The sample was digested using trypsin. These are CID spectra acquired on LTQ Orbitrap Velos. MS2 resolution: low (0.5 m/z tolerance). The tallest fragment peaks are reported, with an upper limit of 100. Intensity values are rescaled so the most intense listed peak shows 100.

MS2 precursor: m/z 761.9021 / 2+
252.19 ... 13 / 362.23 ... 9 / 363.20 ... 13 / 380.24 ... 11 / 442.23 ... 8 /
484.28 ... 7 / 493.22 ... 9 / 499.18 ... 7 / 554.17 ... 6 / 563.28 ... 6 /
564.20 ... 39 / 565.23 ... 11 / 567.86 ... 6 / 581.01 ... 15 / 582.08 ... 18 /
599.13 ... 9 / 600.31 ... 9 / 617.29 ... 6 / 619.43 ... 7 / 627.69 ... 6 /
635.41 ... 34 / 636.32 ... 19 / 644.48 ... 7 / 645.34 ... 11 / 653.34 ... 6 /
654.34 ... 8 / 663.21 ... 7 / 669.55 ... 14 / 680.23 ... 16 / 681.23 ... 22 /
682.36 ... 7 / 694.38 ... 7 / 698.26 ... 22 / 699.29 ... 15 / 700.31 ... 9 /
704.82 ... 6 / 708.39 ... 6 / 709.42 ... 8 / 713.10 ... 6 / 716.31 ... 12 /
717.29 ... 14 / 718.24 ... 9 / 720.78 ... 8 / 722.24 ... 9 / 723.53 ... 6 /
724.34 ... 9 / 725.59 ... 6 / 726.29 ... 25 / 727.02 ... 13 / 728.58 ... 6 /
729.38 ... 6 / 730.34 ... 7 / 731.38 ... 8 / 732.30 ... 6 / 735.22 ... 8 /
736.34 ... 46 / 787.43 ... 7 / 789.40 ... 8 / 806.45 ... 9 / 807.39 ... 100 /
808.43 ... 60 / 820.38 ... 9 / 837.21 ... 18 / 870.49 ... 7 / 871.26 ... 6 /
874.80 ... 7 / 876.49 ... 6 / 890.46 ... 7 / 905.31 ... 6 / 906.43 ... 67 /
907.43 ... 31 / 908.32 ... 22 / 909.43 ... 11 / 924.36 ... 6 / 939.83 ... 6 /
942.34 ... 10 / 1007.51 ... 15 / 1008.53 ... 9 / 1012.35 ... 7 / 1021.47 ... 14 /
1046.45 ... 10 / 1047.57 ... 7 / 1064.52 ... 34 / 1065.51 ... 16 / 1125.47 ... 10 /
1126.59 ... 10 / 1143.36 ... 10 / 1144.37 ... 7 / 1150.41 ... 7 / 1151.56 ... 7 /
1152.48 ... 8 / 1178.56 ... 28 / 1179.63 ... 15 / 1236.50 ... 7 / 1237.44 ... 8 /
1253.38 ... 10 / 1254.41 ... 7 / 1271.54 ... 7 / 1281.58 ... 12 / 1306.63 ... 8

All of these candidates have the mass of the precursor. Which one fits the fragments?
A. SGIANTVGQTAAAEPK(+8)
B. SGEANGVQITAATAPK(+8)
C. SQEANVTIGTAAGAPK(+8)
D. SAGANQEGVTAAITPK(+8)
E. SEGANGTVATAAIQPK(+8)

Result: E, SEGANGTVATAAIQPK(+8). Matched b and y ion counts: 4 for A, 7 for B, 10 for C, 7 for D and 19 for E.

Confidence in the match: near certain
Peak annotations: y2 252.19 | y3-H2O 362.23 | y3 380.24 | y4 493.22 | b6-NH3 499.18 | y5 564.20 | y5 13C 565.23 | b7-H2O 599.13 | y6 635.41 | b8-H2O 698.26 | b8 716.31 | y7 736.34 | y8-H2O 789.40 | y8 807.39 | y8 13C 808.43 | y9 906.43 | y9 13C 907.43 | b11-NH3 942.34 | y10 1007.51 | y10 13C 1008.53 | b12-H2O 1012.35 | y11 1064.52 | y11 13C 1065.51 | b13-H2O 1125.47 | b13 1143.36 | b13 13C 1144.37 | y12 1178.56 | y12 13C 1179.63 | b14 1271.54 | y14 1306.63